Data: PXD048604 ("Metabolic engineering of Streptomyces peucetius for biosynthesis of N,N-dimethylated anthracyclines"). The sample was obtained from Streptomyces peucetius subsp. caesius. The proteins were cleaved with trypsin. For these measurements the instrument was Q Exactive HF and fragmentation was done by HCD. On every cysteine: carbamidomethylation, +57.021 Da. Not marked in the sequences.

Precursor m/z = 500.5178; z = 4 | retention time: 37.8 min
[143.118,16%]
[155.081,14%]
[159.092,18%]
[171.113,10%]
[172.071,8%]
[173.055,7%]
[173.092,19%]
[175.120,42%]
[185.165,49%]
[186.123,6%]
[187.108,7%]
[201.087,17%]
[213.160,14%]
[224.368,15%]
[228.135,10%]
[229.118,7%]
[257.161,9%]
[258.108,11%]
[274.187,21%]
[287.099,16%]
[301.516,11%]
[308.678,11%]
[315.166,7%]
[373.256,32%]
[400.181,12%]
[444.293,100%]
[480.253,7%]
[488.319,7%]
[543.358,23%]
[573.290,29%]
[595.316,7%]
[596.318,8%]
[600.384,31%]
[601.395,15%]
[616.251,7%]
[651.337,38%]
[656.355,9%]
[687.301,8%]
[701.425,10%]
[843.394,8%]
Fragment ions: y1 at 175.120, y2 at 274.187, y3 at 373.256, y4 at 444.293, y5 at 543.358, y6 at 600.384, y7 at 701.425, b2 at 213.160, y2-NH3 at 257.161, a2 at 185.165, int(LG-CO) at 143.118, int(AT-H2O) at 155.081, int(LG) at 171.113, int(GN) at 172.071, int(DG) at 173.055, int(AT) at 173.092, int(GK) at 186.123, int(EA) at 201.087, int(NL) at 228.135, int(LD) at 229.118, int(DGN) at 287.099, int(GKE) at 315.166, int(LDGN) at 400.181
Candidate sequences:
1) VLDGNLGKEGDEATGVAVVR: 90%
Chemical formula: C84H143N25O31 | Calculated mass: 1998.0382 Da | Cleavages seen: 8 of 19 | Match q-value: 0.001 | Neutral mass: 1998.042 Da